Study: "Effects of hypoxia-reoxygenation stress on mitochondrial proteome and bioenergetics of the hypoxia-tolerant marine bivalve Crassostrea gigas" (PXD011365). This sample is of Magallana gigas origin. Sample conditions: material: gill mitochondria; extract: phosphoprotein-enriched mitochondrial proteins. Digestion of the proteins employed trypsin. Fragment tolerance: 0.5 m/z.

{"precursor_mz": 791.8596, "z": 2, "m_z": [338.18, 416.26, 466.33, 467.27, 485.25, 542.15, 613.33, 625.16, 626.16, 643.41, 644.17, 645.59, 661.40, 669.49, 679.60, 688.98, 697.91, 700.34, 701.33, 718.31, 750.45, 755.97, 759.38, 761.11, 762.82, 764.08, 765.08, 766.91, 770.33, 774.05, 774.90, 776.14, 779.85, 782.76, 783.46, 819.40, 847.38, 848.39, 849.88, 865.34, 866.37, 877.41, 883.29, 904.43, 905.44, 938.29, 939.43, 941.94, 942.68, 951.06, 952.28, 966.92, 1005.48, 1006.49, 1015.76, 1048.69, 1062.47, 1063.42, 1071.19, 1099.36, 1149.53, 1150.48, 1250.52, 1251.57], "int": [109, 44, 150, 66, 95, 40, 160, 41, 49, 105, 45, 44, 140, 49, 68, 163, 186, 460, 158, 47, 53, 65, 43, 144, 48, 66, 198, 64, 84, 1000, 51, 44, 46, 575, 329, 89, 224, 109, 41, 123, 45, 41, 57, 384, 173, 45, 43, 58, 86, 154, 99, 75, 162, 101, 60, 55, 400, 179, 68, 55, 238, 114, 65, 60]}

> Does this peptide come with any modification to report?
None to report.

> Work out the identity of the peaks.
338.18 is y(2)+ +YR; 466.33 is y(3)+ +Q; 613.33 is y(4)+ +F; 700.34 is y(5)+ +S; 847.38 is y(6)+ +F; 904.43 is y(7)+ +G; 1005.48 is y(8)+ +T; 1062.47 is y(9)+ +G; 1149.53 is y(10)+ +S; 1250.52 is y(11)+ +T; 669.49 is y(12)++ +S; 697.91 is y(13)++ +G; 883.29 is b(10)+; 688.98 is y(13)-H2O++; 416.26 is b(5)-H2O+; 718.31 is b(9)-H2O+; 865.34 is b(10)-H2O+; 782.76 is precursor-H2O++; 701.33 is y(5)+ iso1; 848.39 is y(6)+ iso1; 905.44 is y(7)+ iso1; 1006.49 is y(8)+ iso1; 1063.42 is y(9)+ iso1; 1150.48 is y(10)+ iso1; 1251.57 is y(11)+ iso1

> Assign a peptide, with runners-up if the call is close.
TSGSTSGTGFSFQYR, 99%

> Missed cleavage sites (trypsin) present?
Zero.

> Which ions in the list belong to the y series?
y2, y3, y4, y5, y6, y7, y8, y9, y10, y11, y12 and y13.

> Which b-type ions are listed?
b10.